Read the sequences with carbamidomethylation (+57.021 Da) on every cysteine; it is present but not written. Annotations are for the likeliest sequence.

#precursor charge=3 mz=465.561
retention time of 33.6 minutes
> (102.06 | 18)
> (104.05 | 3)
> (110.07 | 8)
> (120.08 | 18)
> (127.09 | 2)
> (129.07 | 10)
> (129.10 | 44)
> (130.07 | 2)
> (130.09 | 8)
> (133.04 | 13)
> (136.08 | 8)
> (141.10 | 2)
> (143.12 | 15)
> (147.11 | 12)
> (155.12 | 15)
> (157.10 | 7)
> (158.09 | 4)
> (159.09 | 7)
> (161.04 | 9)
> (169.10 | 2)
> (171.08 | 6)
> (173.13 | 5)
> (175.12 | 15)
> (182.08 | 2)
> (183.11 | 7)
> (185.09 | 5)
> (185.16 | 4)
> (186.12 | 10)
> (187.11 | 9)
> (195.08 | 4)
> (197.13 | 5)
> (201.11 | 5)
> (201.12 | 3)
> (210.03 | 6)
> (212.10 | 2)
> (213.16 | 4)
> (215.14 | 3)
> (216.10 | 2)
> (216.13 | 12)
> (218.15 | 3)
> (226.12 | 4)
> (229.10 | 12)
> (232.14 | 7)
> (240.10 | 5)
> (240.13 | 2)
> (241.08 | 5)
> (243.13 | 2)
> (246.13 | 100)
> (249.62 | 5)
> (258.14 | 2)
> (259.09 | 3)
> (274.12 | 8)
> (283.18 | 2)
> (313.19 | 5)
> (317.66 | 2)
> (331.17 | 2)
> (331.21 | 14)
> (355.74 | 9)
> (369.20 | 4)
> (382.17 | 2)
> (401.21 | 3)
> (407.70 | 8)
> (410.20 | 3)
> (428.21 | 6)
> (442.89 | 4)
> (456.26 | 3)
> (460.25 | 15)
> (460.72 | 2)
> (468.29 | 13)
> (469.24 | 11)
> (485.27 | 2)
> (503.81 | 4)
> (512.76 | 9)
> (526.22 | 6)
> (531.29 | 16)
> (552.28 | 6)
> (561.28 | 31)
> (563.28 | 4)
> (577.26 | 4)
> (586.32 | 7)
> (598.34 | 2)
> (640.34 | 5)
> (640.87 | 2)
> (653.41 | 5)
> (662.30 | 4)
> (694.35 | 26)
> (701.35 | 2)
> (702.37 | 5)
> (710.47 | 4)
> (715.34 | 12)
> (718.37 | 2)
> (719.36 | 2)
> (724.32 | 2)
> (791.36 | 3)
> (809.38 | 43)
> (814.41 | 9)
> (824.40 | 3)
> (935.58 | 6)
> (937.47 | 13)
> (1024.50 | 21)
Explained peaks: [(175.12, "y1"), (232.14, "y2"), (331.21, "y3"), (460.25, "y4"), (531.29, "y5"), (694.35, "y6"), (809.38, "y7"), (937.47, "y8"), (469.24, "y8^2"), (1024.50, "y9"), (512.76, "y9^2"), (561.28, "y10^2"), (274.12, "b2"), (158.09, "y1-NH3"), (791.36, "y7-H2O"), (460.72, "y8-NH3^2"), (552.28, "y10-H2O^2"), (133.04, "a1"), (246.13, "a2"), (129.10, "VG-CO internal"), (157.10, "VG internal"), (185.09, "PS internal"), (216.13, "SK internal"), (313.19, "PSK internal"), (428.21, "PSKN[+0.9840] internal"), (102.06, "imm E"), (136.08, "imm Y")]
Suggested sequence: CLPSKN[+0.9840]YAEVGR
Conf.: confident
Other contenders: none
Mods: deamidation on N6 | Chemical formula: C59H95N17O20S | Calculated mass: 1393.6660 Da | Matched intensity: 55% | Cleavages seen: 10 of 11 | From protein: Haptoglobin-related protein (HPR, P00739) | Location: 208-219 | Observed mass: 1393.661 Da | Order taken from the database: C1-L2

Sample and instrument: The specimen is from Homo sapiens. MS/MS fragmentation: HCD.